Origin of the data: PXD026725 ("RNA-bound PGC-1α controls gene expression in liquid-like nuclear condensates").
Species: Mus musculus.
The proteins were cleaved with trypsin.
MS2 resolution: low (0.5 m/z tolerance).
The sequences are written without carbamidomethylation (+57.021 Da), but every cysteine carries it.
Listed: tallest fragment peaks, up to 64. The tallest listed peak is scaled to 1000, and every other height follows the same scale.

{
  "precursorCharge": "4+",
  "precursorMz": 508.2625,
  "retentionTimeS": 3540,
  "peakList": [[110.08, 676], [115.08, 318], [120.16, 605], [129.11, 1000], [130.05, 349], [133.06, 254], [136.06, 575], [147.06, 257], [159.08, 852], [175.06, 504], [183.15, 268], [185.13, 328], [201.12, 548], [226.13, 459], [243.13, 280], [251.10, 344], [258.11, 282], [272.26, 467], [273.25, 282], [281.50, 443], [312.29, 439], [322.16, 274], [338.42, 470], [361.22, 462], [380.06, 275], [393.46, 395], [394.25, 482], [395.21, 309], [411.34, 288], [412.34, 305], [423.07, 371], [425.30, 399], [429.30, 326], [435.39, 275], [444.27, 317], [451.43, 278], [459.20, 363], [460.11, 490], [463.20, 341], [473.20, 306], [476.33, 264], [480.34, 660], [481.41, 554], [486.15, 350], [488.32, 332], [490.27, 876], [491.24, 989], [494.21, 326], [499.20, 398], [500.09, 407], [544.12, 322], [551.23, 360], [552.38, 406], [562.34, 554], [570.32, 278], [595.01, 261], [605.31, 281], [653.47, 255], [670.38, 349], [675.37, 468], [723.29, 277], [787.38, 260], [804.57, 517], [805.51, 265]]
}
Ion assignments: 175.06: y_1, 312.29: y_2, 425.30: y_3, 562.34: y_4, 675.37: y_5, 804.57: y_6, 552.38: y_8^2, 670.38: b_6, 653.47: b_6-17, 110.08: Imm-H, 159.08: Imm-W, 805.51: y_6+i
Rank 1: [-17.0265]-QSIKETPCWIEIHLHR, probability 99%
Modifications: cyclisation to pyroglutamate on the N-terminus
Formula: C91H140N26O25S
Calculated mass: 2029.0204 Da
Intensity explained: 22%
Backbone bonds with an ion: 8 of 15
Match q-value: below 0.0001
From protein: Mothers against decapentaplegic homolog 4 (Smad4, P97471)
Position in protein: 515-530
Species: Mus musculus